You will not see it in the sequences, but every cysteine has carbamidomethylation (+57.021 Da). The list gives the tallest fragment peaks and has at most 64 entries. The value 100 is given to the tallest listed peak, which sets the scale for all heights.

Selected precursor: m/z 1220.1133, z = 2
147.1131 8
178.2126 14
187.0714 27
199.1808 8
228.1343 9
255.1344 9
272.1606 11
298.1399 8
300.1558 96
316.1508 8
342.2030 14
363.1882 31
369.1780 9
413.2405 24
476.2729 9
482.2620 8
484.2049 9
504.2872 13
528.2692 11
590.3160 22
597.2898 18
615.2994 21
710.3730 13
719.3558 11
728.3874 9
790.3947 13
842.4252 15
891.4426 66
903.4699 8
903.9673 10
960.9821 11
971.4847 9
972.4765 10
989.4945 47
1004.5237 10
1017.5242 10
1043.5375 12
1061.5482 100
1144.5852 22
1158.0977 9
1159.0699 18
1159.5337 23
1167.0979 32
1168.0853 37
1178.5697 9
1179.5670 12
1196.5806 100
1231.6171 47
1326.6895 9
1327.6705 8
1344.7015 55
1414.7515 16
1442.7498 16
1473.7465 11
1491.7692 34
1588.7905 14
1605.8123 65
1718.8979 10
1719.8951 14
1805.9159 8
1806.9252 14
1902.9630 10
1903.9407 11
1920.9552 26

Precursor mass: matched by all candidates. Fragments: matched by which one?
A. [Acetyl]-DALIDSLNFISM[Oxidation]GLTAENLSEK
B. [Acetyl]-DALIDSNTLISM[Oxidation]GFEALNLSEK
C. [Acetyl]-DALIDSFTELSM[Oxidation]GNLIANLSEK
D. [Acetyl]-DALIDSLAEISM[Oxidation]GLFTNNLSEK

[Acetyl]-DALIDSLNFISM[Oxidation]GLTAENLSEK, candidate A.

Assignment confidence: 90%
Fragment assignments: [(147.1131, "y(1)"), (272.1606, "internal GLT"), (298.1399, "internal IDS-H2O"), (316.1508, "internal IDS"), (342.2030, "internal LID"), (363.1882, "y(3)"), (413.2405, "internal ALID"), (476.2729, "y(4)"), (590.3160, "y(5)"), (719.3558, "y(6)"), (790.3947, "y(7)"), (891.4426, "y(8)"), (1004.5237, "y(9)"), (1043.5375, "y(10)-H2O"), (1061.5482, "y(10)"), (1144.5852, "b(10)"), (1231.6171, "b(11)"), (1344.7015, "y(13)-CH4SO"), (1491.7692, "y(14)-CH4SO"), (1605.8123, "y(15)-CH4SO"), (1718.8979, "y(16)-CH4SO"), (1719.8951, "y(16)-CH4SO 13C"), (1805.9159, "y(17)-CH4SO"), (1806.9252, "y(17)-CH4SO 13C"), (1920.9552, "y(18)-CH4SO")]